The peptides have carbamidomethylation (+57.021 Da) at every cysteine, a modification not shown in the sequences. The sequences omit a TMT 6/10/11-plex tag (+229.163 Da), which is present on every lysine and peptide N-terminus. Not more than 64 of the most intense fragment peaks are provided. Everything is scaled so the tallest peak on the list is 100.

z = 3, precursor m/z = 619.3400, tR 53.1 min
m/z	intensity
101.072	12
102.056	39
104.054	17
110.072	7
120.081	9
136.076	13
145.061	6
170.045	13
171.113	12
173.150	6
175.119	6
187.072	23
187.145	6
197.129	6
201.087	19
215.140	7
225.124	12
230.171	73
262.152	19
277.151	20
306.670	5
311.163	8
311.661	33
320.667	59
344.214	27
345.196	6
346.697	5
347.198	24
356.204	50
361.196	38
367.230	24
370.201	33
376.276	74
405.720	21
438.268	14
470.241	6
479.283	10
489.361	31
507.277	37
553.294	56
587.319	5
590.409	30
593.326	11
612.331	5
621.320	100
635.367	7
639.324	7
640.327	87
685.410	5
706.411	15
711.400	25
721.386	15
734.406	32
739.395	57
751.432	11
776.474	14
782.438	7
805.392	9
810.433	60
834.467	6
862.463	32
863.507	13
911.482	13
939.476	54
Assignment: NYNLQMSGETLK (prob. 99%)
Modified residues: only the fixed ones; Chemical formula: C75[13C]8H136N18[15N]2O25S; Monoisotopic mass: 1854.9915 Da; Mass error: +3.6 ppm; Share of listed intensity explained: 43%; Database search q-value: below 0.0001; Source protein: Ryanodine receptor 1 (Ryr1, E9PZQ0); Location: 920-931; Taxon: Mus musculus; Residues whose order the peaks leave open: G8-E9
Interpreted peaks:
b3: 621.32
y1: 376.28
whole tag: 230.17
y8-NH3^2: 553.29
E immonium: 102.06
b2: 507.28
b5: 862.46
b4: 734.41
y2: 489.36
y3: 590.41
b1: 344.21
M immonium: 104.05
a4: 706.41
y5: 776.47
Y immonium: 136.08
y6: 863.51
Q immonium: 101.07
a3: 593.33
a2: 479.28
a5: 834.47

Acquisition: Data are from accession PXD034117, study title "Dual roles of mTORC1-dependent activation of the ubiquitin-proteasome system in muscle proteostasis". Sample: Mus musculus. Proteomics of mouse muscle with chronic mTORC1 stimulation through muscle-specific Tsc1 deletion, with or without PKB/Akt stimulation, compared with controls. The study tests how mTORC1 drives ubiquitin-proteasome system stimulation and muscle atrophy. Recorded for this sample: material: skeletal muscle. The peptides come from proteins digested with trypsin. Recorded on Q Exactive HF.